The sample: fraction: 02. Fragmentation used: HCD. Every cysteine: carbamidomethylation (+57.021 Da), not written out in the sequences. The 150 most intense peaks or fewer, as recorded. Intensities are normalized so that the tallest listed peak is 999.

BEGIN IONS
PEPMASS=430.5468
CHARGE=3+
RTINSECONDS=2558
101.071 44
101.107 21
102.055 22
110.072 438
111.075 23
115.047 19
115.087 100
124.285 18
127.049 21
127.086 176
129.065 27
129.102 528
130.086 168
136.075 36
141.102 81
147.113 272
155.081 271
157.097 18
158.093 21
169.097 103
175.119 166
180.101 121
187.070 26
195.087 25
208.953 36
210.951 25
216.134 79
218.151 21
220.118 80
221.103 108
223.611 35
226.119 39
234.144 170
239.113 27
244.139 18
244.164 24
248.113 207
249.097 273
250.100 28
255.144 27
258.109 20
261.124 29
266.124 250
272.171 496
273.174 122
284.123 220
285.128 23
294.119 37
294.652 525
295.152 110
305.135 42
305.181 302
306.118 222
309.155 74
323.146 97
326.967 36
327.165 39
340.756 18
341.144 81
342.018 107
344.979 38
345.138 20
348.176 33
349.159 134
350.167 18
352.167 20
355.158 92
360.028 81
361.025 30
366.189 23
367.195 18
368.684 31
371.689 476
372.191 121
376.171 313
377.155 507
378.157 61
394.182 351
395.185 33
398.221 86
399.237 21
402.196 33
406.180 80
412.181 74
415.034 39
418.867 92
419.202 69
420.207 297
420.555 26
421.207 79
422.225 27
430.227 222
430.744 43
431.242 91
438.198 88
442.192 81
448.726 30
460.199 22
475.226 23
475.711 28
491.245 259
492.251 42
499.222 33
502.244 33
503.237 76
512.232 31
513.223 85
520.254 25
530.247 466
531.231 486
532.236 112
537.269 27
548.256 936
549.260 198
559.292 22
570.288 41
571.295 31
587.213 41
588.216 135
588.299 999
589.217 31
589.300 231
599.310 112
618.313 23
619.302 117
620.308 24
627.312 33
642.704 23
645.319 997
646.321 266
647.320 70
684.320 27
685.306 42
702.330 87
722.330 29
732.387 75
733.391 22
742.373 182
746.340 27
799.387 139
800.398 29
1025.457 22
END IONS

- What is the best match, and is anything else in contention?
  QHGAPGPGPADASK
ID confidence: firm, 99%
Alternative assignments: none found

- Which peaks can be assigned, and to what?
  101.071  a1
101.107  K immonium
110.072  H immonium
111.075  H immonium iso1
127.086  PG-CO internal
129.065  GA internal
129.102  y1-H2O
130.086  y1-NH3
141.102  AP-CO internal
147.113  y1
155.081  PG internal
169.097  AP internal
187.070  AD internal
195.087  HG internal
216.134  y2-H2O
226.119  GAP internal
234.144  y2
248.113  b2-H2O
249.097  b2-NH3
250.100  b2-NH3 iso1
258.109  ADA internal
266.124  b2
284.123  PAD internal
285.128  PAD internal iso1
294.652  y6²⁺
295.152  y6²⁺ iso1
305.135  b3-H2O
305.181  y3
306.118  b3-NH3
309.155  PGPG internal
323.146  b3
341.144  GPAD internal
345.138  ADAS internal
355.158  PADA internal
366.189  a4
371.689  y8²⁺
372.191  y8²⁺ iso1
376.171  b4-H2O
377.155  b4-NH3
378.157  b4-NH3 iso1
394.182  b4
395.185  b4 iso1
402.196  y4-H2O
420.207  y4
421.207  y4 iso1
438.198  PGPAD internal
442.192  PADAS internal
448.726  y10²⁺
491.245  y5
492.251  y5 iso1
530.247  b6-H2O
531.231  b6-NH3
532.236  b6-NH3 iso1
548.256  b6
549.260  b6 iso1
570.288  y6-H2O
571.295  y6-H2O iso1
588.299  y6
589.300  y6 iso1
627.312  y7-H2O
684.320  b8-H2O
685.306  b8-NH3
702.330  b8
742.373  y8
799.387  b9

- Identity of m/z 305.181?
  mz=305.181; ion=y3; description=the last 3 residues (ASK), charge 1+

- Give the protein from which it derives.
  Filamin-A (FLNA, P21333), residues 2546 to 2559.